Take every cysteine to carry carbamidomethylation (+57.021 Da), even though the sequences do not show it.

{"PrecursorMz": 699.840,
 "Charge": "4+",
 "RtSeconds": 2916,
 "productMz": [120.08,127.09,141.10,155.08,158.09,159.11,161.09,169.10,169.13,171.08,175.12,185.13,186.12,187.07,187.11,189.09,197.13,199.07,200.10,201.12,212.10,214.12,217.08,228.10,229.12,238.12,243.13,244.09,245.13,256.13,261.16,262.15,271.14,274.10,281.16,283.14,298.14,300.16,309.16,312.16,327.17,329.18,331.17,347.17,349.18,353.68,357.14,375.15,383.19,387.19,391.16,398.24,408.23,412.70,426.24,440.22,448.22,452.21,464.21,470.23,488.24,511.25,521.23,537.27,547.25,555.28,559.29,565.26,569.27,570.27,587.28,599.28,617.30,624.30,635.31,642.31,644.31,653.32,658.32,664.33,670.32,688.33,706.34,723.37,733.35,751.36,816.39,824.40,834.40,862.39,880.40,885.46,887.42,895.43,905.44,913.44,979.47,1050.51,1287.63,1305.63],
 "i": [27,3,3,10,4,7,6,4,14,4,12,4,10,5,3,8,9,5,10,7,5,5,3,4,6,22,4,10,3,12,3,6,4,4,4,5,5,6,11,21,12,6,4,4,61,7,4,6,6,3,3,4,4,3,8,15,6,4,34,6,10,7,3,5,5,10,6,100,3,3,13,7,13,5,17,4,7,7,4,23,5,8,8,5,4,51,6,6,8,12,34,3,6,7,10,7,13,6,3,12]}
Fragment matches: y1 +R (175.12), y2 +S (262.15), y3 +S (349.18), y4 +D (464.21), y5 +T (565.26), y6 +V (664.33), y7 +S (751.36), y8 +E (880.40), y9 +V (979.47), y10 +A (1050.51), y13 +PGT (1305.63), y13++ (653.32), b2 +TS (189.09), b4 +GE (375.15), b5 +L (488.24), b6 +F (635.31), b7 +A (706.34), b8 +Q (834.40), b9 +A (905.44), y1-NH3 (158.09), y2-NH3 (245.13), y3-H2O (331.17), y5-H2O (547.25), y7-H2O (733.35), y8-H2O (862.39), y13-H2O (1287.63), y13-H2O++ (644.31), b2-H2O (171.08), b3-H2O (228.10), b4-H2O (357.14), b5-H2O (470.23), b6-H2O (617.30), b7-H2O (688.33), b8-H2O (816.39), b9-H2O (887.42), a2 (161.09), int. PG-CO (127.09), int. AP-CO (141.10), int. PG (155.08), int. SV-CO (159.11), int. AP (169.10), int. PV-CO (169.13), int. GE (187.07), int. SV (187.11), int. PV (197.13), int. ES-H2O (199.07), int. AQ (200.10), int. VT (201.12), int. ES (217.08), int. VE (229.12), int. PGT-H2O (238.12), int. EL (243.13), int. DQ (244.09), int. PGT (256.13), int. LF (261.16), int. AQA (271.14), int. SGE (274.10), int. GEL (300.16), int. PVD (312.16), int. PGTA (327.17), int. GTAV (329.18), int. FAQ (347.17), int. APVD (383.19), int. SGEL (387.19), int. DQF (391.16), int. PVDQ (440.22), int. PGTAVE (555.28), int. PVDQF (587.28), Imm-F (120.08)
Top hit: TSGELFAQAPVDQFPGTAVESVTDSSR - 99%
Modifications: none | Formula: C120H186N32O45 | Calculated monoisotopic mass: 2795.3250 Da | Bond coverage: 18 of 26 | From protein: Adaptin ear-binding coat-associated protein 2 (NECAP2, Q9NVZ3) | Protein positions: 63-89 | Taxon: Homo sapiens | Stretches of unproven order: T1-S2, G3-E4, P10-F14, P15-T17

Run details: Source species: Homo sapiens. Proteins were proteolysed with trypsin. The fragments were produced by HCD.